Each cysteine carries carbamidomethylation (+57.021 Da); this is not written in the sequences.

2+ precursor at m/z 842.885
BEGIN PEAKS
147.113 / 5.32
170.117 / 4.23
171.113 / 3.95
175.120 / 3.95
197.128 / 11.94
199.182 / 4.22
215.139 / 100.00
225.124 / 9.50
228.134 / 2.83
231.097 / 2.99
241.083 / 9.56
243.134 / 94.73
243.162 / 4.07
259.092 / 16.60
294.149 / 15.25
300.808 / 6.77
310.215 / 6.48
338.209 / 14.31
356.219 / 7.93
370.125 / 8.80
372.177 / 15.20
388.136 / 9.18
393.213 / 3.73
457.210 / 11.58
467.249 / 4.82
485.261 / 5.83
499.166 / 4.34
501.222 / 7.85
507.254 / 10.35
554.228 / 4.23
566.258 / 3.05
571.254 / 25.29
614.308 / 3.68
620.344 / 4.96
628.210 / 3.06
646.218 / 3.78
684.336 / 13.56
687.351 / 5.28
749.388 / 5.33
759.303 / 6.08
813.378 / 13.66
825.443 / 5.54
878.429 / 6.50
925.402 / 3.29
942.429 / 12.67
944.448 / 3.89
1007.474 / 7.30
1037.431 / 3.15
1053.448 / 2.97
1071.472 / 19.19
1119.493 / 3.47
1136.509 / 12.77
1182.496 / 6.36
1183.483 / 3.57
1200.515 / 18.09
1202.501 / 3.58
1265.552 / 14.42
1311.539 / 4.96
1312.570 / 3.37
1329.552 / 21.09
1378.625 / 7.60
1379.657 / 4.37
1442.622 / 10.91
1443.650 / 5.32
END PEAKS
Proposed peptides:
1) EIIEEEEEINYM[+15.9949]K - 99%
Modifications: oxidation on M12
Molecular formula: C72H113N15O29S
Bonds covered: 11 of 12
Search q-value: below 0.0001
Source protein: Iodotyrosine deiodinase 1 (Iyd, Q5BK17)
Residues: 147-159
Order not shown by the fragments: E1-I2
Peak identities:
y1	147.11
a2	215.14
b2-H2O	225.12
int(IN)	228.13
int(EE-CO)	231.10
int(EE-H2O)	241.08
b2	243.13
int(EE)	259.09
y2	294.15
b3-H2O	338.21
b3	356.22
int(EEE-H2O)	370.13
int(IEE)	372.18
int(EEE)	388.14
y3-CH4SO	393.21
y3	457.21
b4-H2O	467.25
b4	485.26
int(IEEE)	501.22
y4-CH4SO	507.25
y4-NH3	554.23
y4	571.25
b5	614.31
y5-CH4SO	620.34
y5	684.34
y6-CH4SO	749.39
y6	813.38
y7-CH4SO	878.43
y7-NH3	925.40
y7	942.43
y8-CH4SO	1007.47
y8-H2O	1053.45
y8	1071.47
y9-CH4SO	1136.51
y9-H2O	1182.50
y9-NH3	1183.48
y9	1200.52
y10-CH4SO	1265.55
y10-H2O	1311.54
y10	1329.55
y11	1442.62

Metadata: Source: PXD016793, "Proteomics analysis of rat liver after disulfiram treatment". Taxonomy: Rattus norvegicus. Sample conditions: strain: Sprague-Dawley; material: liver; treatment: disulfiram; dose: 100 mg/kg body weight; medium: standard diet; time: 12 weeks. Proteins were cut into peptides with trypsin. Mass spectrometer: Q Exactive. Fragmentation method: HCD.